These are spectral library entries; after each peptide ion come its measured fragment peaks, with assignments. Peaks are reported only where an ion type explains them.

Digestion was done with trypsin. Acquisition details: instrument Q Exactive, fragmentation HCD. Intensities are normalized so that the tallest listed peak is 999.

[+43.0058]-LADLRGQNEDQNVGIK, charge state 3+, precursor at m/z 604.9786
129.103 999 a1
130.087 204 y1-NH3
147.113 259 y1
157.097 467 b1
228.134 42 b2
244.091 47 NE internal
260.198 99 y2
300.155 45 ADL internal
317.218 344 y3
416.287 119 y4
530.328 104 y5
641.358 113 y6-NH3
658.386 149 y6
679.348 52 y12²⁺
727.381 119 y13-NH3²⁺
735.889 646 y13²⁺
773.419 188 y7
784.881 98 y14-NH3²⁺
785.390 113 y14-NH3²⁺+i
793.401 558 y14²⁺
820.404 213 y15-NH3²⁺
828.921 665 y15²⁺
902.461 39 y8
1397.646 53 b12
Confidence: 0.85